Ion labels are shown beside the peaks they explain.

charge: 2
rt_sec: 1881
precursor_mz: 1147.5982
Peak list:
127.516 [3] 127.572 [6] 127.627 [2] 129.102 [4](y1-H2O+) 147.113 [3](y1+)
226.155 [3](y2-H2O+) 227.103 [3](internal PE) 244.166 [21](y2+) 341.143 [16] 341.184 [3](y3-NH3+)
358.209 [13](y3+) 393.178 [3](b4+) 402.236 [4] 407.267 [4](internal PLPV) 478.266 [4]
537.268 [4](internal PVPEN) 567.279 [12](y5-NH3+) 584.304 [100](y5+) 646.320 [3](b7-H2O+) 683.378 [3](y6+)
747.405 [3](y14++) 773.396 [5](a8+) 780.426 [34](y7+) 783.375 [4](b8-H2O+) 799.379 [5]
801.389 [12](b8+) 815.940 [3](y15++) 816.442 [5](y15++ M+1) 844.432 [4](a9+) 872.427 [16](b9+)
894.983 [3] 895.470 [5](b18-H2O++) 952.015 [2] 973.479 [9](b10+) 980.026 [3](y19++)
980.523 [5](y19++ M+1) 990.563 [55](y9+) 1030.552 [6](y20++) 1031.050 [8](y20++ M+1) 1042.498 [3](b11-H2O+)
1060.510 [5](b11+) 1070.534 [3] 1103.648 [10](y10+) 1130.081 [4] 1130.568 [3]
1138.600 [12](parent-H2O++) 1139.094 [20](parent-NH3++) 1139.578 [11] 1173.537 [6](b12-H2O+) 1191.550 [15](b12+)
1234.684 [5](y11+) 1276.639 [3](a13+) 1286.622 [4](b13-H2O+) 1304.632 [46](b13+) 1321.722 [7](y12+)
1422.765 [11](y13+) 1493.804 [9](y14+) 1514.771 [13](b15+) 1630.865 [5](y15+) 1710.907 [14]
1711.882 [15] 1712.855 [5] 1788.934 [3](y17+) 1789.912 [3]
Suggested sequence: YATGIGTHATSMIPLPVPENPK
Posterior probability: 99%
Other contenders: none in contention
Formula: C103H164N26O31S
Monoisotopic mass: 2293.1777 Da
Precursor error: +1.8 ppm
Cleavages seen: 17 of 21
Neutral mass: 2293.182 Da
Order taken from the database: Y1-A2, G6-T7, P14-L15, P18-E19

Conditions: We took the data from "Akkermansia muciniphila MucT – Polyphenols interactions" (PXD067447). Organism of origin: Akkermansia muciniphila ATCC BAA-835. Sample conditions: strain: MucT (ATCC BAA-835); material: cells; medium: basal medium; treatment: vehicle control; time: 12 h. The proteins had been digested by trypsin. Recorded with HCD fragmentation (instrument: Orbitrap Exploris 480).